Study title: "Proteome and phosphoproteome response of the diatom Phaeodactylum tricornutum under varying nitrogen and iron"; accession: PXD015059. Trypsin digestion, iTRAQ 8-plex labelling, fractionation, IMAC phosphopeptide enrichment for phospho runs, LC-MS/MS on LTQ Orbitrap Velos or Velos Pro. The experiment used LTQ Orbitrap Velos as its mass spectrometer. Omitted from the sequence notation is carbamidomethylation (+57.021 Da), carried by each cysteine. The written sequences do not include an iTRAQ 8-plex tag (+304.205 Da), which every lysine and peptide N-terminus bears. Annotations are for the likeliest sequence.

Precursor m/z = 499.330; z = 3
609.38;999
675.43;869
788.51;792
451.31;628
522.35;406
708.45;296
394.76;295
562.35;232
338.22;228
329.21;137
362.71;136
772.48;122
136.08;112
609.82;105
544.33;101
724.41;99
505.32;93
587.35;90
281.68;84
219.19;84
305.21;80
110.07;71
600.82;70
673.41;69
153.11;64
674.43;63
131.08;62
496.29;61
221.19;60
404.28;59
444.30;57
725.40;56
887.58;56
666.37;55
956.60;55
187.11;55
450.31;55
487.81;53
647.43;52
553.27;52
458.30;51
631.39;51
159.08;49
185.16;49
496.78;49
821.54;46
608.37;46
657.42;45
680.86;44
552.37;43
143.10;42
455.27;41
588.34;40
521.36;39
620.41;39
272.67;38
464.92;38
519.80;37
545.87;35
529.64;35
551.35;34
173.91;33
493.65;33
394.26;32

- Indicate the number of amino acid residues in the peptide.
  Length: 9 residues.

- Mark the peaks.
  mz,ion
451.31,y1 +K
522.35,y2 +A
609.38,y3 +S
708.45,y4 +V
821.54,y5 +L
404.28,b1 +V
562.35,b3 +GT
675.43,b4 +L
788.51,b5 +L
887.58,b6 +V
505.32,y2-NH3
657.42,b4-H2O
956.60,b7-H2O
647.43,a4
493.65,p-NH3+++
131.08,internal-GT-CO
159.08,internal-GT
187.11,internal-VS
305.21,whole tag

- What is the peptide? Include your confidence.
    VGTLLVSAK (secure, 99%)

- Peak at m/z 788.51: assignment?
  The ion observed at m/z 788.51 is b5. It represents the first 5 residues (VGTLL), charge 1+.

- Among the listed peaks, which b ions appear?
  b1, b3, b4, b5 and b6.

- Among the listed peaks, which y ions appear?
  y1, y2, y3, y4 and y5.